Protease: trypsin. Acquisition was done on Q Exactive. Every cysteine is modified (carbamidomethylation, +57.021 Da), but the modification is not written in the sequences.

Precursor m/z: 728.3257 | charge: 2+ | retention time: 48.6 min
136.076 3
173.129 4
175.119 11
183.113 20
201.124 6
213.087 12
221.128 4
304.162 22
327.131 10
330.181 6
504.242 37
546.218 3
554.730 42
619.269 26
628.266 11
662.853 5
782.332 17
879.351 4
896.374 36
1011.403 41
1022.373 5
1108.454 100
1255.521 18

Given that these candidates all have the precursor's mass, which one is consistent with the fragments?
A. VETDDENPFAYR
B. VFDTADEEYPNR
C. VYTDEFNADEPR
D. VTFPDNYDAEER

Option D. Matched b and y ions per candidate: 1 for A, 1 for B, 1 for C and 12 for D.

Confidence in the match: 99%
Fragment annotation: y9 = 1108.454 | y9^2 = 554.730 | y8 = 1011.403 | y4 = 504.242 | y7 = 896.374 | y5 = 619.269 | y2 = 304.162 | b2-H2O = 183.113 | y10 = 1255.521 | y6 = 782.332 | internal PD = 213.087 | y1 = 175.119 | y10^2 = 628.266 | internal PDN = 327.131 | b3-H2O = 330.181 | b2 = 201.124 | y7-NH3 = 879.351 | a2 = 173.129 | y9-NH3^2 = 546.218 | immonium Y = 136.076